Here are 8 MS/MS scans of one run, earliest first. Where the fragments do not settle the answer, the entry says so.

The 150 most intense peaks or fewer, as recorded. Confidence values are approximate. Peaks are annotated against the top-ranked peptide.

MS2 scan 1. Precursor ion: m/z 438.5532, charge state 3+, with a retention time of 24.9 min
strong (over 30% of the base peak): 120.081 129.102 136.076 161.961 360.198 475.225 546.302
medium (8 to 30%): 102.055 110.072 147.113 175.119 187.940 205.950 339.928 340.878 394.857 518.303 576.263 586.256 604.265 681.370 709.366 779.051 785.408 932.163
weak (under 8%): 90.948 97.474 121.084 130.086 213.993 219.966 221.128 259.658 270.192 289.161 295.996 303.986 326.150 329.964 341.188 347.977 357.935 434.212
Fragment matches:
| m/z | ion |
|---|---|
| 175.12 | y1 +R |
| 289.16 | y2 +N |
| 360.20 | y3 +A |
| 475.23 | y4 +D |
| 604.27 | y5 +E |
| 270.19 | b2 +LR |
| 546.30 | b4 +EF |
| 709.37 | b5 +Y |
| 586.26 | y5-H2O |
| 518.30 | a4 |
| 681.37 | a5 |
| 102.06 | Imm-E |
| 120.08 | Imm-F |
| 136.08 | Imm-Y |
| 121.08 | Imm-F 13C |
Putative IDs:
* LREFYEDANR via the M+1 peak - 90%
Monoisotopic mass: 1311.6208 Da; Cleavages seen: 7 of 9; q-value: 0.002; Protein match: Small ribosomal subunit protein eS1 (GSPATT00035275001, A0C5S9)

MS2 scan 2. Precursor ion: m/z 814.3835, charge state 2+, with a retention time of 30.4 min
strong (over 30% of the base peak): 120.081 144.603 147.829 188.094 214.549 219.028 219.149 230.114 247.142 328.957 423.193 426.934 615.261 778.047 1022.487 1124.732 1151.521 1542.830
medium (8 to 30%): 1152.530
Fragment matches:
| m/z | ion |
|---|---|
| 423.19 | y3 +M[Oxidation]EK |
| 1022.49 | y8 |
| 1151.52 | y9 +E |
| 247.14 | b2 +VF |
| 219.15 | a2 |
| 120.08 | Imm-F |
| 1152.53 | y9 13C |
Putative IDs:
* VFTQEQTEQIM[Oxidation]EK via the M+1 peak - 45%
* VFTQ[Deamidated]EQTEQIM[Oxidation]EK - 10%

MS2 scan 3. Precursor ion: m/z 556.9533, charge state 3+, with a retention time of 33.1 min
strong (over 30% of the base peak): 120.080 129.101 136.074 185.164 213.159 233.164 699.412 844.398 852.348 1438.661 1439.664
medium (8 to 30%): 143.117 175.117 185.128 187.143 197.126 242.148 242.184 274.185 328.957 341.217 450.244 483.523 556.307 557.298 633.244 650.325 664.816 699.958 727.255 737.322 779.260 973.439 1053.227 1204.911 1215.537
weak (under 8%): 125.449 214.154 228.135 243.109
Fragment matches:
| m/z | ion |
|---|---|
| 175.12 | y1 +R |
| 450.24 | y3 +FQ |
| 650.33 | y5 +AE |
| 844.40 | y6 +H[Carbamidomethyl] |
| 973.44 | y7 +E |
| 1215.54 | y9 +NQ |
| 664.82 | y10++ +L |
| 213.16 | b2 +VI |
| 341.22 | b3 +Q |
| 1438.66 | y11-H2O |
| 1439.66 | y11-NH3 |
| 185.16 | a2 |
| 214.15 | internal IQ-CO |
| 228.14 | internal LN |
| 242.15 | internal IQ |
| 243.11 | internal NQ |
| 120.08 | Imm-F |
Putative IDs:
* VIQLNQEH[Carbamidomethyl]AEFQR - 75%

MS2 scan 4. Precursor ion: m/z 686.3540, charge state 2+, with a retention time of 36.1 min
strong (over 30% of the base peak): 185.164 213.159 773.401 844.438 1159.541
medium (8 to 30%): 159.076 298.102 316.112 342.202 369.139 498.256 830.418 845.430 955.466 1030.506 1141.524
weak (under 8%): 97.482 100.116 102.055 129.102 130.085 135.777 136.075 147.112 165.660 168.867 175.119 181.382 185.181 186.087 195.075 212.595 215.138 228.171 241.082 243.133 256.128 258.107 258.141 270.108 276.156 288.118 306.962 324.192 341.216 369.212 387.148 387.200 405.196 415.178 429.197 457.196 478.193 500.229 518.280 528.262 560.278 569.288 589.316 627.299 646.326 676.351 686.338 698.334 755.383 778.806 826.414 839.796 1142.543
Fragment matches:
| m/z | ion |
|---|---|
| 147.11 | y1 +K |
| 276.16 | y2 +E |
| 405.20 | y3 +E |
| 518.28 | y4 +L |
| 589.32 | y5 +A |
| 676.35 | y6 +S |
| 773.40 | y7 +P |
| 387.20 | y7++ |
| 844.44 | y8 +A |
| 1030.51 | y9 +E[Carbamidomethyl] |
| 1159.54 | y10 +E |
| 213.16 | b2 +VI |
| 342.20 | b3 +E |
| 528.26 | b4 +E[Carbamidomethyl] |
| 129.10 | y1-H2O |
| 130.09 | y1-NH3 |
| 258.14 | y2-H2O |
| 755.38 | y7-H2O |
| 1141.52 | y10-H2O |
| 324.19 | b3-H2O |
| 185.16 | a2 |
| 159.08 | internal SA |
| 215.14 | internal IE-CO |
| 243.13 | internal IE |
| 256.13 | internal APS |
| 258.11 | internal E[Carbamidomethyl]A |
| 288.12 | internal EE[Carbamidomethyl]-CO |
| 298.10 | internal EE[Carbamidomethyl]-H2O |
| 316.11 | internal EE[Carbamidomethyl] |
| 369.14 | internal EE[Carbamidomethyl]A-H2O |
| 369.21 | internal PSAL |
| 387.15 | internal EE[Carbamidomethyl]A |
| 429.20 | internal IEE[Carbamidomethyl] |
| 498.26 | internal PSALE |
| 500.23 | internal IEE[Carbamidomethyl]A |
| 627.30 | internal PSALEE |
| 102.06 | Imm-E |
Putative IDs:
* VIEE[Carbamidomethyl]APSALEEK - 90%
Monoisotopic mass: 1370.6929 Da; Cleavages seen: 10 of 11; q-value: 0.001; Protein match: Uncharacterized protein (GSPATT00001876001, A0D718)

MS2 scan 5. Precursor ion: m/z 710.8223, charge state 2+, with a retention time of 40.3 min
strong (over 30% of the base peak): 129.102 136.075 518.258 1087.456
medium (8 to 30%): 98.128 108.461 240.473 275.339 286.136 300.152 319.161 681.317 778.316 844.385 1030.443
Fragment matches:
| m/z | ion |
|---|---|
| 319.16 | y3 +N[Deamidated]GK |
| 518.26 | y5 +AQ |
| 681.32 | y6 +Y |
| 844.39 | y7 +Y |
| 1030.44 | y9 +DA |
| 1087.46 | y10 +G |
| 129.10 | y1-H2O |
| 136.08 | Imm-Y |
Putative IDs:
* LGYGDAYYAQN[Deamidated]GK - 90%
Monoisotopic mass: 1419.6307 Da; Cleavages seen: 6 of 12; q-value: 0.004

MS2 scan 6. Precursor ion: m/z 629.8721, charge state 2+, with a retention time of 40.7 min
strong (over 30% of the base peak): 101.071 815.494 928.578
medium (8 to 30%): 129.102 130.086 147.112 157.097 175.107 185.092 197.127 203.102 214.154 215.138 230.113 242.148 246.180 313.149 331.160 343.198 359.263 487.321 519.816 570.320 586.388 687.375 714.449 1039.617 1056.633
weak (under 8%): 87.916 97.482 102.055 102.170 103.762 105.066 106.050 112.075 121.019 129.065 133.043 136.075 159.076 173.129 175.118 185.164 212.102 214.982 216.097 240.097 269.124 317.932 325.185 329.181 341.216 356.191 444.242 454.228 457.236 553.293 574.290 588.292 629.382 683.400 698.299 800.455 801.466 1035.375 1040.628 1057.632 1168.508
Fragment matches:
| m/z | ion |
|---|---|
| 147.11 | y1 +K |
| 246.18 | y2 +V |
| 359.26 | y3 +I |
| 487.32 | y4 +Q |
| 586.39 | y5 +V |
| 714.45 | y6 +Q |
| 815.49 | y7 +T |
| 928.58 | y8 +L |
| 1056.63 | y9 +Q |
| 203.10 | b2 +TT |
| 331.16 | b3 +Q |
| 444.24 | b4 +L |
| 129.10 | y1-H2O |
| 130.09 | y1-NH3 |
| 1039.62 | y9-NH3 |
| 519.82 | y9-H2O++ |
| 185.09 | b2-H2O |
| 313.15 | b3-H2O |
| 175.11 | a2 |
| 197.13 | internal LT-H2O |
| 212.10 | internal TQ-H2O |
| 214.15 | internal QL-CO |
| 215.14 | internal LT |
| 230.11 | internal TQ |
| 242.15 | internal QL |
| 325.19 | internal TQL-H2O |
| 329.18 | internal TQV |
| 341.22 | internal VQI |
| 343.20 | internal TQL |
| 356.19 | internal QVQ |
| 457.24 | internal TQVQ |
| 101.07 | Imm-Q |
| 1040.63 | y9-NH3 13C |
| 1057.63 | y9 13C |
Putative IDs:
* TTQLTQVQIVK - 99%
Monoisotopic mass: 1257.7293 Da; Cleavages seen: 9 of 10

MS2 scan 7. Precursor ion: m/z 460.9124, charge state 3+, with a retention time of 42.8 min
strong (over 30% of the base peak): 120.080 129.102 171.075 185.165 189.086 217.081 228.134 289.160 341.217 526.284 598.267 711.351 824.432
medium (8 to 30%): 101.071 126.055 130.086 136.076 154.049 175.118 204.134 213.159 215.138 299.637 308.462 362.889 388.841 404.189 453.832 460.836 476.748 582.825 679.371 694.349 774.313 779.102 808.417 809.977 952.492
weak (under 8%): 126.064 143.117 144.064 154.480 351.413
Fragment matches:
| m/z | ion |
|---|---|
| 175.12 | y1 +R |
| 289.16 | y2 +N |
| 404.19 | y3 +D |
| 598.27 | y4 +H[Carbamidomethyl] |
| 299.64 | y4++ |
| 711.35 | y5 +L |
| 824.43 | y6 +L |
| 952.49 | y7 +Q |
| 476.75 | y7++ |
| 526.28 | y8++ +V |
| 582.83 | y9++ +L |
| 217.08 | b2 +SE |
| 189.09 | a2 |
| 185.17 | internal LV-CO |
| 213.16 | internal LV |
| 228.13 | internal VQ |
| 341.22 | internal LVQ |
| 101.07 | Imm-Q |
Putative IDs:
* SELVQLLH[Carbamidomethyl]DNR - 75%

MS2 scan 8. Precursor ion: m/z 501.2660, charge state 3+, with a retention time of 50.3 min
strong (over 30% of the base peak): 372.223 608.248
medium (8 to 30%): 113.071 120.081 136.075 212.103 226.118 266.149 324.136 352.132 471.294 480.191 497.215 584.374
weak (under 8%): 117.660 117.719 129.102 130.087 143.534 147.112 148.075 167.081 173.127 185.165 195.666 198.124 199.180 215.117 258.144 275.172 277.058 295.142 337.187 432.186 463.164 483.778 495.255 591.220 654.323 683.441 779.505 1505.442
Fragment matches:
| m/z | ion |
|---|---|
| 147.11 | y1 +K |
| 275.17 | y2 +Q |
| 372.22 | y3 +P |
| 471.29 | y4 +V |
| 584.37 | y5 +L |
| 683.44 | y6 +V |
| 352.13 | b2 +[Carbamidomethyl]-M[Oxidation]F |
| 480.19 | b3 +Q |
| 608.25 | b4 +Q |
| 129.10 | y1-H2O |
| 130.09 | y1-NH3 |
| 258.14 | y2-NH3 |
| 463.16 | b3-NH3 |
| 591.22 | b4-NH3 |
| 324.14 | a2 |
| 198.12 | internal QP-CO |
| 212.10 | internal PN |
| 226.12 | internal QP |
| 120.08 | Imm-F |
Putative IDs:
* [Carbamidomethyl]-M[Oxidation]FQQPNVLVPQK - 70%

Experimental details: The material is from Paramecium tetraurelia. Digestion was done with trypsin. The data come from timsTOF Pro 2.